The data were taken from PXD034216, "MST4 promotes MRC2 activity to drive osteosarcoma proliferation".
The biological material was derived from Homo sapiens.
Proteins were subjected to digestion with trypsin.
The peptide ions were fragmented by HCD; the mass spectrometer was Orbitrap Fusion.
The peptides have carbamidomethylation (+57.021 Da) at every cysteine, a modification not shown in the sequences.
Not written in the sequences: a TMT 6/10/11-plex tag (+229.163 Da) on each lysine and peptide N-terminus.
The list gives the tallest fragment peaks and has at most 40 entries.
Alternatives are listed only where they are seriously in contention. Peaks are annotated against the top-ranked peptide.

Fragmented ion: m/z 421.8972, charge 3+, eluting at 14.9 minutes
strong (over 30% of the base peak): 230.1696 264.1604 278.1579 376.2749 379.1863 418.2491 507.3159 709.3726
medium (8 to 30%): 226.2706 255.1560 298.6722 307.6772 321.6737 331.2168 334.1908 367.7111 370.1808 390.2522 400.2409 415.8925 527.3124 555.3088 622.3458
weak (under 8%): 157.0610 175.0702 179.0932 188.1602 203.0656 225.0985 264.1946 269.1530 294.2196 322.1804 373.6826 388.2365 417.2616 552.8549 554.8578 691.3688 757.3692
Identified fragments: int. SD-28 = 175.07; int. SD = 203.07; int. SH = 225.10; tag ion = 230.17; b3-18^2+ = 269.15; b3^2+ = 278.16; b4^2+ = 321.67; b1 = 331.22; b5-18^2+ = 370.18; y1 = 376.27; b5^2+ = 379.19; a2 = 390.25; b2-18 = 400.24; p-18^3+ = 415.89; b2 = 418.25; y2 = 507.32; a3 = 527.31; b3 = 555.31; y3 = 622.35; y4-18 = 691.37; y4 = 709.37; b5 = 757.37
Putative peptide: TSHSDMK
How sure: 99%
Not ruled out: none
Formula: C47[13C]8H92N12[15N]2O17S | Calculated monoisotopic mass: 1262.6695 Da | Share of listed intensity explained: 69% | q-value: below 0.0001 | Protein: Transcriptional repressor p66-alpha (GATAD2A, Q86YP4) | Measured neutral mass: 1262.670 Da | Order not fixed by the main ion series: none